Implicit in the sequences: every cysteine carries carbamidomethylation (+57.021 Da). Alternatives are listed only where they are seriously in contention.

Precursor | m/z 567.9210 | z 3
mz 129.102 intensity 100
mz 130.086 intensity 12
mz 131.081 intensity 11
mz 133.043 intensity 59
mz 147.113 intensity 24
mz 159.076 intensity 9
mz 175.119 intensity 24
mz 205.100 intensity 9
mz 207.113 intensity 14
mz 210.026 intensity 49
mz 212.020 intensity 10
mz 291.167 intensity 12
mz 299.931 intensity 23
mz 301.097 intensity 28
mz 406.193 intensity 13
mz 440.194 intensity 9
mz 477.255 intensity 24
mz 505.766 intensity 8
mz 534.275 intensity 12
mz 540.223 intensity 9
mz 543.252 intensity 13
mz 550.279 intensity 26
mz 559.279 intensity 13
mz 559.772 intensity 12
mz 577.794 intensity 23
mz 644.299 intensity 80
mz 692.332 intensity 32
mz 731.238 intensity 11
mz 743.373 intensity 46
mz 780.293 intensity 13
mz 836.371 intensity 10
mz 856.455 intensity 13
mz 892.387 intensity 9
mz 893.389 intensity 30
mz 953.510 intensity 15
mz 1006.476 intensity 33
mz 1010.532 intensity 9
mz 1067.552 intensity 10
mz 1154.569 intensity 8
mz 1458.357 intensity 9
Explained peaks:
m/z 147.113: y1 +K
m/z 291.167: y3 +GS
m/z 406.193: y4 +D
m/z 543.252: y5 +H
m/z 644.299: y6 +T
m/z 743.373: y7 +V
m/z 856.455: y8 +L
m/z 953.510: y9 +P
m/z 477.255: y9++
m/z 1010.532: y10 +G
m/z 505.766: y10++
m/z 1067.552: y11 +G
m/z 534.275: y11++
m/z 1154.569: y12 +S
m/z 577.794: y12++
m/z 692.332: y15++ +GGD
m/z 159.076: b2 +GT
m/z 129.102: y1-H2O
m/z 130.086: y1-NH3
m/z 301.097: b3-H2O
m/z 731.238: b9-H2O
m/z 131.081: a2
m/z 133.043: C(cam) immonium
Candidates, best first:
#1 GTCGGDSGGPLVTHDGSK | 99%
Mods: only the fixed ones; Formula: C67H108N22O28S; Theoretical neutral mass: 1700.7424 Da; From protein: trypsin (Jon66Ci, Q9VSJ1); Position in protein: 203-220; Taxon: Drosophila melanogaster; Observed mass: 1700.741 Da; Residues the ladder does not order: G1-T2, G4-D6, G16-S17

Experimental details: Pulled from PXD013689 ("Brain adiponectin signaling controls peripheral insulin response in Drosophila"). Sample source (organism): Drosophila melanogaster. Co-immunoprecipitation mass spectrometry was used to find endogenous interactors of the Drosophila adiponectin receptor (AdipoR). Myc-tagged AdipoR was pulled down with anti-Myc beads from larvae that express it ubiquitously. Wild-type larvae and larvae expressing an unrelated Myc-tagged seven-pass membrane protein (Smo-myc) served as negative controls, and co-expression with human adiponectin served as a positive control, each in triplicate. Experimental condition: material: whole larvae lysate; extract: anti-Myc immunoprecipitation. Cleaved with trypsin. Instrument used: Q Exactive.